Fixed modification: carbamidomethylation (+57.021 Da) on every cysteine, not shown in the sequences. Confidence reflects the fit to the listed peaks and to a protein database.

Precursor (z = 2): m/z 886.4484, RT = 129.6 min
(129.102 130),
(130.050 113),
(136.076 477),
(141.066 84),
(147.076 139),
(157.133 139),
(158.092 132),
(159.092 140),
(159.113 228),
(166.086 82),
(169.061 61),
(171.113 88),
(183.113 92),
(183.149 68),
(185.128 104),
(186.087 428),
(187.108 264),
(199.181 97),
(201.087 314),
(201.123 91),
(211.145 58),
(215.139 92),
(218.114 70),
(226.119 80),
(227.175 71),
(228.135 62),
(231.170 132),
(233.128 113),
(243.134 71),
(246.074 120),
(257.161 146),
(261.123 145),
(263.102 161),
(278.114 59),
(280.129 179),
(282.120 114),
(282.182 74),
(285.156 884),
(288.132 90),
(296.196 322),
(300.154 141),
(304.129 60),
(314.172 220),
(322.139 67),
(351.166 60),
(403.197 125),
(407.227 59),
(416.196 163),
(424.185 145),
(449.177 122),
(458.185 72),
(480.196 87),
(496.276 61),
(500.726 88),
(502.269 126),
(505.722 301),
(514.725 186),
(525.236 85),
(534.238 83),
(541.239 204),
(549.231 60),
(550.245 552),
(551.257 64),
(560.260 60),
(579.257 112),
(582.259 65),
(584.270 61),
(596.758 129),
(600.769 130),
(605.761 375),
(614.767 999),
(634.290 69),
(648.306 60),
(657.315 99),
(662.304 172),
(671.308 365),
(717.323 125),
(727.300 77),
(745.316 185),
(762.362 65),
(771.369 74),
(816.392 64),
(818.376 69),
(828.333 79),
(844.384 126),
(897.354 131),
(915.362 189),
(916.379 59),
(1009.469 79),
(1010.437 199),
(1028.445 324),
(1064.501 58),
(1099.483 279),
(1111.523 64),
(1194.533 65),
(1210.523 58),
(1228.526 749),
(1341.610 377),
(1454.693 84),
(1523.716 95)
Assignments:
y2 +VL 231.170
b3 +SGH 282.120
b8 828.333
b9 +S 915.362
b9^2 458.185
b10 +I 1028.445
b10^2 514.725
b11 +A 1099.483
b11^2 550.245
b12 +E 1228.526
b12^2 614.767
b13 +L 1341.610
b13^2 671.308
b14 +I 1454.693
b15^2 +S 771.369
b9-H2O 897.354
b9-H2O^2 449.177
b10-H2O 1010.437
b10-H2O^2 505.722
b11-H2O^2 541.239
b12-H2O 1210.523
b12-H2O^2 605.761
b13-H2O^2 662.304
b15-H2O 1523.716
b15-H2O^2 762.362
int IA-CO 157.133
int SV-CO 159.113
int SI-H2O 183.113
int IA 185.128
int SV 187.108
int LI-CO 199.181
int AE 201.087
int SI 201.123
int EL-CO 215.139
int LI 227.175
int EL 243.134
int IAE 314.172
Likeliest peptide: SGHPTSCTSIAELISVL - 99%
PTMs: only the fixed ones
Chemical formula: C75H126N20O27S
Monoisotopic mass: 1770.8822 Da
Bonds covered: 9 of 16
Species: Nematostella vectensis
Observed mass: 1770.882 Da
Residues whose order the peaks leave open: S1-H3, P4-T8, V16-L17

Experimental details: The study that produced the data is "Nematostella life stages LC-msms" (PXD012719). Taxonomy: Nematostella vectensis. The peptides result from digestion with trypsin. The peptide ions were fragmented by HCD; the mass spectrometer was Q Exactive.